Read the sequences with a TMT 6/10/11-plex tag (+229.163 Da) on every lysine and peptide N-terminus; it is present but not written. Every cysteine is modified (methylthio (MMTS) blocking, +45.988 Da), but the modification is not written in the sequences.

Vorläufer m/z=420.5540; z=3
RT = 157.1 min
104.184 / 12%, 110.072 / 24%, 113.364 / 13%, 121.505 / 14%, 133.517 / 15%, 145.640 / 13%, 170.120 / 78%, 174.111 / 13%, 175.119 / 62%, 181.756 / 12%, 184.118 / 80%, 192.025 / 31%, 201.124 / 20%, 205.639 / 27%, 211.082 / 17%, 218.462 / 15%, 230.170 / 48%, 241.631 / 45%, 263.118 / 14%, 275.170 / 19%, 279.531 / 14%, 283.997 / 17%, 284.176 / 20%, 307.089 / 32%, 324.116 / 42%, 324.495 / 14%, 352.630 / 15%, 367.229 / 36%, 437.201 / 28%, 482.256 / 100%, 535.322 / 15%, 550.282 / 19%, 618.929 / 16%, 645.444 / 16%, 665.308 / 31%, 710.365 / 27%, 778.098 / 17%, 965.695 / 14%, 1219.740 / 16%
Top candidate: HDLDLICR
Estimated confidence: confident
Precursor mass error: +2.9 ppm | Explained intensity: 54%
Peaks accounted for: [(175.119, "y1"), (324.116, "y2"), (437.201, "y3"), (550.282, "y4"), (665.308, "y5"), (367.229, "b1"), (184.118, "b1^2"), (482.256, "b2"), (241.631, "b2^2"), (710.365, "b4"), (307.089, "y2-NH3"), (110.072, "imm(H)"), (230.170, "tag ion")]

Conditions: The sample was prepared from Oryctolagus cuniculus. Conditions of this sample: strain: New Zealand White; material: left ventricular myocardium; tmt channels: daunorubicin-treated and saline control, 3 animals each. The peptides result from digestion with trypsin. The peptide ions were fragmented by HCD; the mass spectrometer was Q Exactive.